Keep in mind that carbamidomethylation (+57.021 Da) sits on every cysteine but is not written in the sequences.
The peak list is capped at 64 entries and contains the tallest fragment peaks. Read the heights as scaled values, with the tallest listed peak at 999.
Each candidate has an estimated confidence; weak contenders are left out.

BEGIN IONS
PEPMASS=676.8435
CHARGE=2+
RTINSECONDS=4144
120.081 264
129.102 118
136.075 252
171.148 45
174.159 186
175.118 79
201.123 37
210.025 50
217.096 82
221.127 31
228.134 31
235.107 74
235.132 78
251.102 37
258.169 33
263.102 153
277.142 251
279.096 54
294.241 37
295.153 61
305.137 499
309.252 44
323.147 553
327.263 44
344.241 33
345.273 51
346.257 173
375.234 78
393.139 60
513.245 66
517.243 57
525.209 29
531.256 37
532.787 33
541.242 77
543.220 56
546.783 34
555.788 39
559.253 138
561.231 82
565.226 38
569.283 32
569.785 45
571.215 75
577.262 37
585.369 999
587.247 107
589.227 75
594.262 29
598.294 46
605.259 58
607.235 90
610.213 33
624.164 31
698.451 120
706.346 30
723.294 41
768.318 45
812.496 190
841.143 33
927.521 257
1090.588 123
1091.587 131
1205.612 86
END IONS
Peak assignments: 175.118 (y1 +R); 375.234 (y3 +SL); 585.369 (y5 +PI); 698.451 (y6 +L); 812.496 (y7 +N); 927.521 (y8 +D); 1090.588 (y9 +Y); 1205.612 (y10 +D); 263.102 (b2 +FD); 768.318 (b6); 235.107 (a2); 393.139 (int(YDN)); 120.081 (imm F); 136.075 (imm Y); 1091.587 (y9 isotope)
Likeliest peptide: FDYDNLPISLR
Probability correct: 0.99
Modified residues: none; Calculated monoisotopic mass: 1351.6772 Da; Error: -3.5 ppm; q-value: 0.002; Species: Candida albicans; Observed mass: 1351.672 Da

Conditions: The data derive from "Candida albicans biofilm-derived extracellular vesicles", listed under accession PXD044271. The sample originates from Candida albicans. Proteomic identification of proteins carried by extracellular vesicles isolated from 48-h biofilms of Candida albicans, used to study the vesicles' roles in caspofungin tolerance, biofilm detachment and proteolytic activity. The deposited run covers vesicles from strain SC5314. The sample: strain: SC5314; material: biofilm-derived extracellular vesicles; medium: RPMI 1640 with HEPES; time: 48 h biofilm growth. The proteins had been digested by trypsin. The mass spectrometer used for acquisition was Q Exactive HF.